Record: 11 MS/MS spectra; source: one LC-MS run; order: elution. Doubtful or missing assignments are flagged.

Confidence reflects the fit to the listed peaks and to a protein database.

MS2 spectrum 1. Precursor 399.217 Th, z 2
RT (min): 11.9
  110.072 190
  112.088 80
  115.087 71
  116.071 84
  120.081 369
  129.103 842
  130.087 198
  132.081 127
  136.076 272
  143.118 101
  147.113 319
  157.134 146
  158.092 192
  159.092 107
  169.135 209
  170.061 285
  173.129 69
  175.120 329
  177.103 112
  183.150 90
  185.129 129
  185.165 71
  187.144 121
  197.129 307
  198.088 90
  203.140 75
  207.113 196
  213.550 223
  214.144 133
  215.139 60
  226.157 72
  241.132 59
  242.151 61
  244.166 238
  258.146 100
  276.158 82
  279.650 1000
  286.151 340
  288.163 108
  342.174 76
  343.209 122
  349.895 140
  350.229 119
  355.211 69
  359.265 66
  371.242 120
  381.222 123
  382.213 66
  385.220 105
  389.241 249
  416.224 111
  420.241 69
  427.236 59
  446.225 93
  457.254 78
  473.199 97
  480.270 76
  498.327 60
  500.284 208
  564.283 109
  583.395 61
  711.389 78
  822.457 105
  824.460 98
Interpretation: KDPNAPR (confidence 0.90)
Matched peaks:
  112.09 immonium R-NH3
  158.09 y(1)-NH3
  175.12 y(1)
  343.21 y(3)
  457.25 y(4)

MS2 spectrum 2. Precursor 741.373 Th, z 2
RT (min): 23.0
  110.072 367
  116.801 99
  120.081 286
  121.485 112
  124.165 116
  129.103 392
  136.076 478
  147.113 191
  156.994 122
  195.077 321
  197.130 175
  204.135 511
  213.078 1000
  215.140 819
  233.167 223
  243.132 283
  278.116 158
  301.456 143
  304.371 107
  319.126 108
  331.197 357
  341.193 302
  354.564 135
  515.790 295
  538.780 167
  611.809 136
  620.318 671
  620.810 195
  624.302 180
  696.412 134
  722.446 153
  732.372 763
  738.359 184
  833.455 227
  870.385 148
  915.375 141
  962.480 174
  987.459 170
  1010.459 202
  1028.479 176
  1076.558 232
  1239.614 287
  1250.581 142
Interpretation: EIYNEHELLHGK (confidence 0.99)
Matched peaks:
  110.07 immonium H
  129.10 y(1)-H2O
  136.08 immonium Y
  147.11 y(1)
  204.14 y(2)
  215.14 a(2)
  243.13 b(2)
  278.12 internal YN
  341.19 y(3)
  538.78 y(9)++
  620.32 y(10)++
  696.41 y(6)
  732.37 p-H2O++
  833.46 y(7)
  915.38 b(7)
  1010.46 b(8)-H2O
  1028.48 b(8)
  1076.56 y(9)
  1239.61 y(10)

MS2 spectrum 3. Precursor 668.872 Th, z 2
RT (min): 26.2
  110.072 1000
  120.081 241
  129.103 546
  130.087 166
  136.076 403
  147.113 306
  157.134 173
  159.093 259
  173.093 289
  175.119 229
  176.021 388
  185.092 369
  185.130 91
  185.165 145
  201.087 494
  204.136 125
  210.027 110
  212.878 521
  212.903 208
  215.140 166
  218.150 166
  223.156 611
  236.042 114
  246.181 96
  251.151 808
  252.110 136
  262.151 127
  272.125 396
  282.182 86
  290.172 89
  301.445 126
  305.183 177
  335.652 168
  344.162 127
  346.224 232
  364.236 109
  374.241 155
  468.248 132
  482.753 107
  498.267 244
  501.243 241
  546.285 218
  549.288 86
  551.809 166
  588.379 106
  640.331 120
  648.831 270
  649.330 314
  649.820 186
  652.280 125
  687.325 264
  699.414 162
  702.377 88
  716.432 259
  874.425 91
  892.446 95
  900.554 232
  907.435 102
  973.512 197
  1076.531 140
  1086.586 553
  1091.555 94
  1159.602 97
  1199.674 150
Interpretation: HLLVNYVHDVK (confidence 0.99)
Matched peaks:
  110.07 immonium H
  129.10 y(1)-H2O
  130.09 y(1)-NH3
  136.08 immonium Y
  147.11 y(1)
  223.16 a(2)
  246.18 y(2)
  251.15 b(2)
  346.22 b(3)-H2O
  364.24 b(3)
  498.27 y(4)
  546.29 b(9)++
  874.43 y(7)
  973.51 y(8)
  1086.59 y(9)
  1091.56 b(9)
  1199.67 y(10)

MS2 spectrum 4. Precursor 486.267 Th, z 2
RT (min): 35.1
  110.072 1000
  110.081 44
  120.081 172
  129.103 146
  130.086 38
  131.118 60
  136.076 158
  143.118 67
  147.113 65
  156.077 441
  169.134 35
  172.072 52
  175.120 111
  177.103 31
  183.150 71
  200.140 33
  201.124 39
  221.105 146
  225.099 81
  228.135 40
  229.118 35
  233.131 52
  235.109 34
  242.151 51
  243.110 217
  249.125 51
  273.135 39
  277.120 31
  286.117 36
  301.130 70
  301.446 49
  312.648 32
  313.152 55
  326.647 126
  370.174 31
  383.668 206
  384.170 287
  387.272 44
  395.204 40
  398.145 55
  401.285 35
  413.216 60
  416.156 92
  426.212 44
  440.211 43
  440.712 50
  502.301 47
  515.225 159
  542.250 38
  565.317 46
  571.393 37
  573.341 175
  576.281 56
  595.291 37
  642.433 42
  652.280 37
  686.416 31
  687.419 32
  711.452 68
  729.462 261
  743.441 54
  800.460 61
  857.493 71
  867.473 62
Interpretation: NGGGIADVLR (confidence 0.90)
Matched peaks:
  172.07 b(2)
  175.12 y(1)
  286.12 b(4)
  387.27 y(3)
  502.30 y(4)
  573.34 y(5)
  686.42 y(6)
  743.44 y(7)
  800.46 y(8)
  857.49 y(9)

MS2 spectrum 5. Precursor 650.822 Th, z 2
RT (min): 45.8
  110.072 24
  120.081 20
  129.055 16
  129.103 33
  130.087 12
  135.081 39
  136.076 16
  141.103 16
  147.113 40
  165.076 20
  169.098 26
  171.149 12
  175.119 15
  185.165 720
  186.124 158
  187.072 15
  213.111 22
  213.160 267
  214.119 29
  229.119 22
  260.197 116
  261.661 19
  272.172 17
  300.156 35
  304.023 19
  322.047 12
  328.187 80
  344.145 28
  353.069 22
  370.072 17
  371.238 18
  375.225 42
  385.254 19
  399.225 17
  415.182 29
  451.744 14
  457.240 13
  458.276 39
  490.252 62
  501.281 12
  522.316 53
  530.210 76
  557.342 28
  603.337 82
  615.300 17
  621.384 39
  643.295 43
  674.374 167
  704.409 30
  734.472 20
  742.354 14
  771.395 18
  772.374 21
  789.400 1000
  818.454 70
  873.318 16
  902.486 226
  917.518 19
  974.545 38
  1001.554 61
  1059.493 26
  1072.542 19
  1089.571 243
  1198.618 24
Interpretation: GALGSAC(+57.02)VQYFK (confidence 0.75)
Matched peaks:
  120.08 immonium F
  129.10 y(1)-H2O
  130.09 y(1)-NH3
  136.08 immonium Y
  147.11 y(1)
  457.24 b(6)
  1059.49 y(9)

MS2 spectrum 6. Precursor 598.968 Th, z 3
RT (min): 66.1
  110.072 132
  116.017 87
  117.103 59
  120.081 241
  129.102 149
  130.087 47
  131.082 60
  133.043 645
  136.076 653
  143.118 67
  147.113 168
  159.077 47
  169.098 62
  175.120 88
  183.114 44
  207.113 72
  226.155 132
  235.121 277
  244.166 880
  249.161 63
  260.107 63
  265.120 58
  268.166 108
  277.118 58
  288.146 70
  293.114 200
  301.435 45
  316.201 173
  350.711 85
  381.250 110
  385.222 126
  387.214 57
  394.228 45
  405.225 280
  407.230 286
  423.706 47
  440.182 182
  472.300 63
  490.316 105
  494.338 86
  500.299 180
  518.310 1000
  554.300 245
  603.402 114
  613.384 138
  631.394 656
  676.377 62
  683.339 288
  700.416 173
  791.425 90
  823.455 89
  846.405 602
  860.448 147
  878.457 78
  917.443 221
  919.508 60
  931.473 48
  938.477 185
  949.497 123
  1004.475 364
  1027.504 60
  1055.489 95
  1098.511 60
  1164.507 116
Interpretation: HPAVLLC(+57.02)SAYEFYPK (confidence 0.99)
Matched peaks:
  110.07 immonium H
  120.08 immonium F
  129.10 y(1)-H2O
  130.09 y(1)-NH3
  131.08 internal SA-CO
  133.04 immonium C(cam)
  136.08 immonium Y
  147.11 y(1)
  159.08 internal SA
  169.10 internal PA
  226.16 y(2)-H2O
  235.12 b(2)
  244.17 y(2)
  265.12 internal YE-CO
  268.17 internal PAV
  277.12 internal EF
  288.15 b(3)-H2O
  293.11 internal YE
  316.20 b(6)++
  381.25 internal PAVL
  387.21 b(4)-H2O
  405.23 b(4)
  407.23 y(3)
  423.71 y(6)++
  440.18 internal YEF
  490.32 a(5)
  494.34 internal PAVLL
  500.30 b(5)-H2O
  518.31 b(5)
  554.30 y(4)
  603.40 a(6)
  613.38 b(6)-H2O
  631.39 b(6)
  683.34 y(5)
  791.43 b(7)
  846.41 y(6)
  860.45 b(8)-H2O
  878.46 b(8)
  917.44 y(7)
  949.50 b(9)
  1004.48 y(8)
  1164.51 y(9)

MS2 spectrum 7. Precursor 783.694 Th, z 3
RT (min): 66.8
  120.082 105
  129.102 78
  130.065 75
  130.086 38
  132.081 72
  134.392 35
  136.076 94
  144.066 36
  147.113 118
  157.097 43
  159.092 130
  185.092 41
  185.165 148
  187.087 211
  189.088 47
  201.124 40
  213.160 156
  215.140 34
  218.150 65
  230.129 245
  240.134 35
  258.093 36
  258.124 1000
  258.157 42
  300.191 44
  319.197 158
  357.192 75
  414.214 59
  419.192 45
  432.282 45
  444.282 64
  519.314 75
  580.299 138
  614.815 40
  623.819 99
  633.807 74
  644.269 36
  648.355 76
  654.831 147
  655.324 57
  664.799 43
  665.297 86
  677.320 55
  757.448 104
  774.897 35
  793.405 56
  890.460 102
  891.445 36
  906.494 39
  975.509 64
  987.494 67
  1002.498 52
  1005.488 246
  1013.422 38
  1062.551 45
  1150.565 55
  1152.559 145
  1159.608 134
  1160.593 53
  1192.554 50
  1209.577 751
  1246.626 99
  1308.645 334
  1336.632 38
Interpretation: DTEGM(+15.99)VHQVWYDDPESIALK (confidence 0.90)
Matched peaks:
  129.10 y(1)-H2O
  130.09 y(1)-NH3
  136.08 immonium Y
  147.11 y(1)
  159.09 immonium W
  189.09 a(2)
  757.45 y(7)
  891.45 y(15)-H2O++
  987.49 y(9)
  1002.50 y(17)++
  1013.42 b(9)
  1150.57 y(10)
  1336.63 y(11)
Likely interfering peptide: AWVGFDNQESITAK/2 at m/z 783.38, with y(2) 218.15, b(2) 258.12, y(3) 319.20, b(3) 357.19, b(4) 414.21, y(4) 432.28, y(5) 519.31, y(6) 648.36, y(8) 890.46, y(9) 1005.49, y(10) 1152.56, y(11) 1209.58, y(12) 1308.65

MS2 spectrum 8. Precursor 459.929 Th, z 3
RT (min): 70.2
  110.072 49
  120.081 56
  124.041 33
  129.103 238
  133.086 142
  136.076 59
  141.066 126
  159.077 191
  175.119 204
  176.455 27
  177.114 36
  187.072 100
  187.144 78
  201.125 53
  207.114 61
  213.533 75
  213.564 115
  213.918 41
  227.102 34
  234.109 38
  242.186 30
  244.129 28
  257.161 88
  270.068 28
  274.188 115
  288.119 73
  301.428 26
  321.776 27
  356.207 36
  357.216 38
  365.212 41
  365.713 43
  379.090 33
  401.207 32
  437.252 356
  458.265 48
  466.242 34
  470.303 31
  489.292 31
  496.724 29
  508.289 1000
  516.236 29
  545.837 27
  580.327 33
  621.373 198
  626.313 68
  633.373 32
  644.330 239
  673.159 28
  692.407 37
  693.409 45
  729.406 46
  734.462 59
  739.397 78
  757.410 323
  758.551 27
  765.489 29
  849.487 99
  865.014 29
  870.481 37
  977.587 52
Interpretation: GETLKDIIAYVR (confidence 0.99)
Matched peaks:
  136.08 immonium Y
  159.08 a(2)
  175.12 y(1)
  187.07 b(2)
  242.19 internal LK
  244.13 internal KD
  257.16 y(2)-NH3
  274.19 y(2)
  288.12 b(3)
  357.22 internal LKD
  401.21 b(4)
  437.25 y(3)
  458.27 internal TLKD
  489.29 y(8)++
  508.29 y(4)
  545.84 y(9)++
  621.37 y(5)
  626.31 b(6)-H2O
  644.33 b(6)
  734.46 y(6)
  739.40 b(7)-H2O
  757.41 b(7)
  849.49 y(7)
  977.59 y(8)

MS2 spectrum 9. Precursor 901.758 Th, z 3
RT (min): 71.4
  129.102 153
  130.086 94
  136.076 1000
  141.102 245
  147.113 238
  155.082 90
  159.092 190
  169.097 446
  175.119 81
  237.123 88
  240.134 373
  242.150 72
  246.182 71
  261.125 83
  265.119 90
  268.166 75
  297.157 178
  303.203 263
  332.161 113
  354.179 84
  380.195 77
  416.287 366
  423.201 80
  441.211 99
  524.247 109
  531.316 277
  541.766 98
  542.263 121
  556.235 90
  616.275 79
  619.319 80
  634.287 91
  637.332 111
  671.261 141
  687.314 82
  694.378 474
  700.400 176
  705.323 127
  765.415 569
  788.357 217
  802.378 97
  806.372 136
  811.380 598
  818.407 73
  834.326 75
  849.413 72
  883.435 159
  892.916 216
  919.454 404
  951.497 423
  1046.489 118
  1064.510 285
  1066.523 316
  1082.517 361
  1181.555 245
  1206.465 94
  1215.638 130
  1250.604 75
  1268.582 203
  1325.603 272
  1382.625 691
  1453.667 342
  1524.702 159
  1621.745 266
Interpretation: YTSGPGAATIYPAAGGSDDWAYDLGVK (confidence 0.99)
Matched peaks:
  129.10 y(1)-H2O
  130.09 y(1)-NH3
  136.08 immonium Y
  141.10 internal PA-CO
  147.11 y(1)
  155.08 internal GP
  159.09 immonium W
  169.10 internal PA
  237.12 a(2)
  240.13 internal PAA
  246.18 y(2)
  261.13 internal YP
  265.12 b(2)
  297.16 internal PGAA
  303.20 y(3)
  332.16 internal YPA
  354.18 internal PAAGG
  416.29 y(4)
  441.21 internal PAAGGS
  531.32 y(5)
  616.28 b(7)-H2O
  634.29 b(7)
  687.31 b(8)-H2O
  694.38 y(6)
  705.32 b(8)
  765.42 y(7)
  788.36 b(9)-H2O
  802.38 y(16)-H2O++
  806.37 b(9)
  811.38 y(16)++
  892.92 y(17)++
  919.45 b(10)
  951.50 y(8)
  1064.51 b(11)-H2O
  1066.52 y(9)
  1082.52 b(11)
  1181.56 y(10)
  1250.60 b(13)
  1268.58 y(11)
  1325.60 y(12)
  1382.63 y(13)
  1453.67 y(14)
  1524.70 y(15)
  1621.75 y(16)

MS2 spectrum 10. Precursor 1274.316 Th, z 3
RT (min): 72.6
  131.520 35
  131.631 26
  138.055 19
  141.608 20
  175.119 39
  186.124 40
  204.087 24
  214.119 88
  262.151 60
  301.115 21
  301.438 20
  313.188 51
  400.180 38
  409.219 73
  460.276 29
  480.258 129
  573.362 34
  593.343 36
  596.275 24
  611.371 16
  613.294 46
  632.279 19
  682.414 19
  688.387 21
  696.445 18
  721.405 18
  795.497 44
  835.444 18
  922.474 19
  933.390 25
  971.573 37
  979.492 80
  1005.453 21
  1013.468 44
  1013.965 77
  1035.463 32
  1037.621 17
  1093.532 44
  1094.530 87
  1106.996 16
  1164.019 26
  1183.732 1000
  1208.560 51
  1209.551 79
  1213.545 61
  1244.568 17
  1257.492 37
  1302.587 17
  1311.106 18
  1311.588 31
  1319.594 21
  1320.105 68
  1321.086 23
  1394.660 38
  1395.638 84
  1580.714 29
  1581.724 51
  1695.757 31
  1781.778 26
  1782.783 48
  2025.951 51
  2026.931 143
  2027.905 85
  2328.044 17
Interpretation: QIRNMVIFRNVVNGQPLFNWWDNGNSQIAFSR (confidence 0.90)
Matched peaks:
  175.12 y(1)
  262.15 y(2)
  409.22 y(3)
  480.26 y(4)
  593.34 y(5)
  596.28 y(11)-NH3++
  721.41 y(6)
  922.47 y(8)
  979.49 y(9)
  1093.53 y(10)
  1208.56 y(11)
  1394.66 y(12)
  1580.71 y(13)
  1581.72 y(13) isotope

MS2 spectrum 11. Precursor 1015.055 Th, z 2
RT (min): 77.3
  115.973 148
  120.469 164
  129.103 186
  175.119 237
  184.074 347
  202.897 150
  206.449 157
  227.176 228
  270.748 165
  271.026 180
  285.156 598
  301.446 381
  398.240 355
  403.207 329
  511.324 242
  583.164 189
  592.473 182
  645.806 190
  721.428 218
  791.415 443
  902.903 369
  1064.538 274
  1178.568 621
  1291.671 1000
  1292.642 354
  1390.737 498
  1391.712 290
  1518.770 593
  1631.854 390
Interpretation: GNILLQVINC(+57.02)IGFALNNR (confidence 0.99)
Matched peaks:
  175.12 y(1)
  227.18 internal IL
  285.16 b(3)
  398.24 b(4)
  403.21 y(3)
  511.32 b(5)
  721.43 b(7)-NH3
  791.42 y(7)
  1064.54 y(9)
  1178.57 y(10)
  1291.67 y(11)
  1390.74 y(12)
  1518.77 y(13)
  1631.85 y(14)

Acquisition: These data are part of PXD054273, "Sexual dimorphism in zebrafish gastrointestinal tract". The sample derives from Danio rerio. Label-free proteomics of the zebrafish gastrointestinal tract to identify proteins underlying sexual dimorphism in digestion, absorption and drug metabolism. Sample conditions: material: gastrointestinal tract. Enzymatic digestion was performed using trypsin. Fragment spectra were generated by HCD and measured on Q Exactive HF.